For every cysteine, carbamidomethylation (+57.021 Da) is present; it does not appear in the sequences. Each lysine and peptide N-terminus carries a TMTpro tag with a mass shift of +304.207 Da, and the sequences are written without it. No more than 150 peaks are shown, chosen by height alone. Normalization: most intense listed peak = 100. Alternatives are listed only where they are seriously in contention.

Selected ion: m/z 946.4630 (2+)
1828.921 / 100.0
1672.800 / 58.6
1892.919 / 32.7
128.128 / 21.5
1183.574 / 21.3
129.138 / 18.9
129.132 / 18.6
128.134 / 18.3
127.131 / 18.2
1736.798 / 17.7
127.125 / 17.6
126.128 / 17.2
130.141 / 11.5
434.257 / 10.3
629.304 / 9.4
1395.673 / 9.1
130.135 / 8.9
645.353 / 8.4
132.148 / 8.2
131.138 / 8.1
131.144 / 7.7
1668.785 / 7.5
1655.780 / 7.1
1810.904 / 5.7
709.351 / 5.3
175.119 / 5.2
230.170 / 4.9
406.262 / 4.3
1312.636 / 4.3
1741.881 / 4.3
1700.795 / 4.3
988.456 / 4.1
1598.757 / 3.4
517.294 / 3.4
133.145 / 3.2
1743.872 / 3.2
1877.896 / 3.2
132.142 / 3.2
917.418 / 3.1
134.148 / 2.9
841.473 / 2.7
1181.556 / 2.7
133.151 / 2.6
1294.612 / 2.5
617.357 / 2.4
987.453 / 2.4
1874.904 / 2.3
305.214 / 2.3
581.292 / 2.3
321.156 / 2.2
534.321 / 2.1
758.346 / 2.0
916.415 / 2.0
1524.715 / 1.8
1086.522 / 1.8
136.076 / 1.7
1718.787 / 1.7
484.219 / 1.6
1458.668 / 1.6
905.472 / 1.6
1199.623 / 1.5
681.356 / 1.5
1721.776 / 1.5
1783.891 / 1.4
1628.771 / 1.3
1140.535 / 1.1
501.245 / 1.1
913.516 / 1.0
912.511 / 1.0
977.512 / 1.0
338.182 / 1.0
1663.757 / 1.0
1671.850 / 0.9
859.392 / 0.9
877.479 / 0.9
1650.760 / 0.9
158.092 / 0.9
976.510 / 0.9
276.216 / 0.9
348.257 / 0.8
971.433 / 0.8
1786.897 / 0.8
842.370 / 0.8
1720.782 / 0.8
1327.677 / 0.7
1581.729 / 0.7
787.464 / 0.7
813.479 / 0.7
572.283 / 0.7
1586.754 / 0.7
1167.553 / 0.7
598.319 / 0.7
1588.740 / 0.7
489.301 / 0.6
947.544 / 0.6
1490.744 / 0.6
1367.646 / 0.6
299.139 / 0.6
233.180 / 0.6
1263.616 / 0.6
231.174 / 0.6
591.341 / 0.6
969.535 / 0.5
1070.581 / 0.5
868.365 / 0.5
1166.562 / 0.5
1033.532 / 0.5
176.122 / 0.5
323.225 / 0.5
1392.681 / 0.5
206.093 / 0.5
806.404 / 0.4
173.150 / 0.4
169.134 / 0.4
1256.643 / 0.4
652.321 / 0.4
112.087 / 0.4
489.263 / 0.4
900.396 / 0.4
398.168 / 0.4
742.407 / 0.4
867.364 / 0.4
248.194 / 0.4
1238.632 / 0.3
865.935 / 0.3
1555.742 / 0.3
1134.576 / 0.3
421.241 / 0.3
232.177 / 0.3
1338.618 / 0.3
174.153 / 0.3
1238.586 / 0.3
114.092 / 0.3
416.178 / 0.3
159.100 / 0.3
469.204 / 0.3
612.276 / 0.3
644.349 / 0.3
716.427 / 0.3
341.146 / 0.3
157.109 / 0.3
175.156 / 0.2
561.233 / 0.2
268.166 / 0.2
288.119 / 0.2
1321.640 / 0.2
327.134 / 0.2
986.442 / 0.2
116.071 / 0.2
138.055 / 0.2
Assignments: y1 +R 175.12, y2 +Y 338.18, y3 +Y 501.25, y4 +A 572.28, y5 +G 629.30, y6 +E 758.35, y7 +T 859.39, y8 +G 916.42, y9 +A 987.45, y10 +V 1086.52, y11 +P 1183.57, y13 +M(+15.99)Q 1458.67, b1 +E 434.26, b2 +M(+15.99) 581.29, b3 +Q 709.35, b4 +P 806.40, b5 +V 905.47, b6 +A 976.51, b7 +G 1033.53, b8 +T 1134.58, b9 +E 1263.62, y1-18 157.11, y1-17 158.09, y2-17 321.16, y3-17 484.22, y5-17 612.28, y7-17 842.37, y12-17 1294.61, b2-64 517.29, b3-64 645.35, b4-64 742.41, b5-64 841.47, b6-64 912.51, b7-64 969.54, b8-64 1070.58, b9-64 1199.62, b10-64 1256.64, b11-64 1327.68, b12-64 1490.74, a1 406.26, a3 681.36, a5 877.48, int. PVA 268.17, int. GTE 288.12, int. AYY 398.17, immonium R-17 112.09, immonium Y 136.08, tag ion 305.21, reporter 126.13, reporter 127.13, reporter 127.13, reporter 128.13, reporter 128.13, reporter 129.13, reporter 129.14, reporter 130.14, reporter 130.14, reporter 131.14, reporter 131.14, reporter 132.14, reporter 132.15, reporter 133.15, reporter 133.15, reporter 134.15, y1 iso1 176.12, b6-64 iso1 913.52, b6 iso1 977.51
Peptide matches:
  EM(+15.99)QPVAGTEGAYYR [near certain]
Modifications: oxidation on M2 | Molecular formula: C76[13C]7H127N19[15N]2O27S | Theoretical neutral mass: 1890.9107 Da | Mass error: +0.4 ppm | Backbone bonds with an ion: 13 of 13 | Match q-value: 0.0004 | Precursor neutral mass: 1890.911 Da

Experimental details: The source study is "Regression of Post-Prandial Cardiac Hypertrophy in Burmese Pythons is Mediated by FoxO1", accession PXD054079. The origin of the sample is Python bivittatus. Recorded for this sample: material: heart ventricle tissue; mixed: pooled feeding timepoints (TMT multiplex). Proteolytic enzyme: trypsin. The experiment used Q Exactive HF-X as its mass spectrometer. Fragments with a clear isotope pattern were recalculated as singly charged ions.